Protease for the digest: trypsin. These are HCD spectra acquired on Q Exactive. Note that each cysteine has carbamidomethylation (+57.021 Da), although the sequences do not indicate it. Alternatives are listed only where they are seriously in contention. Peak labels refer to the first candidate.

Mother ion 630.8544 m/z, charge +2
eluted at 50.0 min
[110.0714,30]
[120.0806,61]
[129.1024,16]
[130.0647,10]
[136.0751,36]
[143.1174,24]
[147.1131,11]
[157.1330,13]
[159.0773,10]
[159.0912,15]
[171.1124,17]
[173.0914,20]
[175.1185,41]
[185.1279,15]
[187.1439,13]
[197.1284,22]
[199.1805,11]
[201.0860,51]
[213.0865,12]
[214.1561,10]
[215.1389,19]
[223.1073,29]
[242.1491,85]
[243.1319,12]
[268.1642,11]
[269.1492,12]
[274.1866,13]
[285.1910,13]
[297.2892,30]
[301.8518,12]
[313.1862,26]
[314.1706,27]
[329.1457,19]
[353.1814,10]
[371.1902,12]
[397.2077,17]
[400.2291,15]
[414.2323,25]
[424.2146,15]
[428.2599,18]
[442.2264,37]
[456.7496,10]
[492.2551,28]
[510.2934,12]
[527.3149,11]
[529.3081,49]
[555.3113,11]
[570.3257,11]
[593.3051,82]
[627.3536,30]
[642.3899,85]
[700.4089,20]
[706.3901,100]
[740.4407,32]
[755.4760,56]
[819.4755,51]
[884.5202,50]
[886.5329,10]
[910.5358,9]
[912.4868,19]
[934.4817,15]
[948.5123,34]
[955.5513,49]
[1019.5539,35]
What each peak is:
175.1185	y1
274.1866	y2
492.2551	y4
593.3051	y5
706.3901	y6
819.4755	y7
948.5123	y8
1019.5539	y9
242.1491	b3
313.1862	b4
442.2264	b5
555.3113	b6
428.2599	y4-CH4SO
529.3081	y5-CH4SO
642.3899	y6-CH4SO
755.4760	y7-CH4SO
884.5202	y8-CH4SO
955.5513	y9-CH4SO
424.2146	b5-H2O
214.1561	a3
285.1910	a4
414.2323	a5
527.3149	a6
314.1706	int IAE
371.1902	int GIAE
What it could be:
1. AGIAEILTAM(ox)VR (0.99)
Modifications: oxidation on M10 | Precursor mass error: +2.8 ppm | Explained intensity: 56% | Bond coverage: 8 of 11 | Order not fixed by the main ion series: A1-I3, A9-M10